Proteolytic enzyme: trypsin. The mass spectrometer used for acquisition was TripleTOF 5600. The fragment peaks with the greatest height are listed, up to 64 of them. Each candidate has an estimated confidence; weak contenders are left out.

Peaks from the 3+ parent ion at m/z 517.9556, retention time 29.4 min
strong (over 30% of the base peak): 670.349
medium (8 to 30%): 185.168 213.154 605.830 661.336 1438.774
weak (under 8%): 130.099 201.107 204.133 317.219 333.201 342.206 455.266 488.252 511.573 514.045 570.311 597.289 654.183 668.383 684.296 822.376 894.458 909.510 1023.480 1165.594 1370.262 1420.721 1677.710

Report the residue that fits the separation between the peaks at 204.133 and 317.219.
Taking the difference yields 113.086, in agreement with leucine or isoleucine (L/I), residue mass 113.084.

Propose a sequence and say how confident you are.
LVEATEGLRHEIGK (0.99)

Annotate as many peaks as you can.
m/z 204.133: y(2)
m/z 317.219: y(3)
m/z 909.510: y(8)
m/z 455.266: y(8)++
m/z 570.311: y(10)++
m/z 605.830: y(11)++
m/z 670.349: y(12)++
m/z 1438.774: y(13)
m/z 342.206: b(3)
m/z 661.336: y(12)-H2O++
m/z 185.168: a(2)

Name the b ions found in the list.
b3.

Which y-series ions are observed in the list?
y2, y3, y8, y10, y11, y12 and y13.

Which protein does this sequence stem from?
Laminin subunit beta-2 (Lamb2, Q61292), residues 1259 to 1272.

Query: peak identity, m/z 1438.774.
m/z 1438.774 represents y(13), namely the last 13 residues (VEATEGLRHEIGK), charge 1+.